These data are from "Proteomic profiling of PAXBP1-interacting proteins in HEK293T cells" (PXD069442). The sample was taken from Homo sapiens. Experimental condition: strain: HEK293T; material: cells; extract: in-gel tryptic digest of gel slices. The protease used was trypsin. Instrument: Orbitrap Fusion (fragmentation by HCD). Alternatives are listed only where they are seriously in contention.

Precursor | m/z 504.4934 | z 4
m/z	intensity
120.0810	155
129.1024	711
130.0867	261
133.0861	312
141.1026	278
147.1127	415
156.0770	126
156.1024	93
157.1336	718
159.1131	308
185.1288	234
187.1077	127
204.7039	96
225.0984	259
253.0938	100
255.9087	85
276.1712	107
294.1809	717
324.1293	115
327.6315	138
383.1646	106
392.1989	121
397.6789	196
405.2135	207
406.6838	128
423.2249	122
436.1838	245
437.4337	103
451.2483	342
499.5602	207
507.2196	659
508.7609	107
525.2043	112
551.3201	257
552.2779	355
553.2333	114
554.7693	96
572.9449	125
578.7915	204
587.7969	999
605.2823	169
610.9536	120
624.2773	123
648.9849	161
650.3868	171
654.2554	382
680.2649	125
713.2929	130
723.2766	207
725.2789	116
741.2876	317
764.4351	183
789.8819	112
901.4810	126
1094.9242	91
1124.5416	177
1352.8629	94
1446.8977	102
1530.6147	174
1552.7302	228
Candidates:
* ALDHAM[Oxidation]SVASDHNVKEFK - 90%
Mods: oxidation on M6
Monoisotopic mass: 2013.9578 Da
Bonds covered: 12 of 17
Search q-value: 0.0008
From protein: PAX3- and PAX7-binding protein 1 (PAXBP1, Q9Y5B6)
Order not shown by the fragments: A1-L2, D3-H4, A5-V8
Assignments: 120.0810: immonium F | 129.1024: y1-H2O | 130.0867: y1-NH3 | 147.1127: y1 | 157.1336: a2 | 159.1131: internal-SV-CO | 185.1288: b2 | 187.1077: internal-SV | 225.0984: internal-DH-CO | 253.0938: internal-DH | 276.1712: y2-H2O | 294.1809: y2 | 324.1293: internal-DHA | 392.1989: y10+++ | 405.2135: y3-H2O | 423.2249: y3 | 451.2483: y7++ | 508.7609: y8++ | 551.3201: y4 | 552.2779: y9++ | 578.7915: y10-H2O++ | 587.7969: y10++ | 610.9536: y16+++ | 650.3868: y5 | 764.4351: y6 | 789.8819: y14++ | 901.4810: y7